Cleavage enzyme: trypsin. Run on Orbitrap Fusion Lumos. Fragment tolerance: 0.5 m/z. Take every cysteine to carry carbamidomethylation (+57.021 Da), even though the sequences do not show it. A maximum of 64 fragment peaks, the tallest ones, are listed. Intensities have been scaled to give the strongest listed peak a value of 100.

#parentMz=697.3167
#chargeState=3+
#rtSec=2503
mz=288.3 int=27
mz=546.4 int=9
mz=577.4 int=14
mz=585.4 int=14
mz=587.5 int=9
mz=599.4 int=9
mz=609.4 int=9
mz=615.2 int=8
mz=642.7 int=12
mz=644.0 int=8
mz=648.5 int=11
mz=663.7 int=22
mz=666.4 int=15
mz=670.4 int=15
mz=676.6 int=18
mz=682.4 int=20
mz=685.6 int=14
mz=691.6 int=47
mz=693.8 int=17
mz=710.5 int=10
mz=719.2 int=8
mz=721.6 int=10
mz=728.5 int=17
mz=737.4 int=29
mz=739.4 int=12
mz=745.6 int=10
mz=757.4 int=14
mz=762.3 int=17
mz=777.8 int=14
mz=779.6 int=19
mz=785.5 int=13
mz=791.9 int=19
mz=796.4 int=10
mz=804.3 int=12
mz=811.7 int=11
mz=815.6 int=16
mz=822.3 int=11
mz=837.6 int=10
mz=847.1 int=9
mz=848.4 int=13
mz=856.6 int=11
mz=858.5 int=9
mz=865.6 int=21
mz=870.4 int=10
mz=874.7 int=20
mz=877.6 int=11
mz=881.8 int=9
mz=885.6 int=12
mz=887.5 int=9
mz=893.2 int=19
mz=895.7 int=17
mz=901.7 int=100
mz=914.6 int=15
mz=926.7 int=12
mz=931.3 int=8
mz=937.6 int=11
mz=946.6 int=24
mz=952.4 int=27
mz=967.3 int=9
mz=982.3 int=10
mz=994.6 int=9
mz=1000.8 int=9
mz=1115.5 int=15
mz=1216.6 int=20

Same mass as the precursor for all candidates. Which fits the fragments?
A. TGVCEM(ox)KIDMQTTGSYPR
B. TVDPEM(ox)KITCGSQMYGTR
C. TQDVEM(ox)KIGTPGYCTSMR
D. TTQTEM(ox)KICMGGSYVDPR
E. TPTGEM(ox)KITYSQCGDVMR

TPTGEM(ox)KITYSQCGDVMR, listed as E.

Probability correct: 99%
Labelled peaks:
mz,ion
577.4,y5+
691.6,precursor-H2O+++
737.4,y6+
757.4,b13++
893.2,b16++
946.6,y16++
952.4,y8+
1115.5,y9+
1216.6,y10+